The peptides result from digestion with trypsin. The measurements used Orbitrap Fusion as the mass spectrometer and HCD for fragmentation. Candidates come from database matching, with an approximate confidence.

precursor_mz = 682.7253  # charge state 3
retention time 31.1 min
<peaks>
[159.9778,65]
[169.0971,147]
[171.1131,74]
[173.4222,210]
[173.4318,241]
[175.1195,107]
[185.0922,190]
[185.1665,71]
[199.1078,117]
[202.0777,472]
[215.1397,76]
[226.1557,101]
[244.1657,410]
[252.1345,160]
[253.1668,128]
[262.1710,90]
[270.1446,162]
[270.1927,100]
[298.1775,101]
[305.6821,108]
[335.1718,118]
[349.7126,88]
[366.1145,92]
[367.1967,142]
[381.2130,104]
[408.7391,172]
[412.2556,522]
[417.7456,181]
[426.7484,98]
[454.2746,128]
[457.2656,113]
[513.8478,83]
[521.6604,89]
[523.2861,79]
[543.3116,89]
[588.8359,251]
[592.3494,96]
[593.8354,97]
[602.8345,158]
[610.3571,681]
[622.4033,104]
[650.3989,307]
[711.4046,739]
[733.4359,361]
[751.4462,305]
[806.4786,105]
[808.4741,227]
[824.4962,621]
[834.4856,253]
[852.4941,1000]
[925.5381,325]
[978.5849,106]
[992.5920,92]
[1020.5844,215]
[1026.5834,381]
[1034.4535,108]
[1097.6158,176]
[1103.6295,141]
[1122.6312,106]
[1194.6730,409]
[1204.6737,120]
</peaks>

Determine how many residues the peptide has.
The peptide is 20 residues long.

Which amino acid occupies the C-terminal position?
Lysine, written K.

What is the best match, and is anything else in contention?
LRPSPVTTPATTLTPTPAPK
Confidence: 99%

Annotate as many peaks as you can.
b_8 852.49
y_7 711.40
y_6 610.36
y_8 824.50
y_4 412.26
y_2 244.17
y_12 1194.67
y_10 1026.58
b_7-H2O 733.44
y_9 925.54
b_6 650.40
b_7 751.45
b_8-H2O 834.49
y_12-H2O²⁺ 588.84
b_10 1020.58
int(PS) 185.09
b_8-H2O²⁺ 417.75
y_11 1097.62
int(TPA) 270.14
int(TPA-H2O) 252.13
b_12-H2O²⁺ 602.83
int(PA) 169.10
int(PTPA) 367.20
b_11-H2O 1103.63
b_4 454.27
b_2-NH3 253.17
b_12-H2O 1204.67
int(TP) 199.11
y_6²⁺ 305.68
b_3-H2O²⁺ 175.12
y_8-H2O 806.48
a_6 622.40
int(PSPV) 381.21
y_3-NH3 298.18
y_2-H2O 226.16
b_2 270.19
b_8²⁺ 426.75
y_6-H2O 592.35
a_10 992.59
int(TL) 215.14
int(TP-CO) 171.11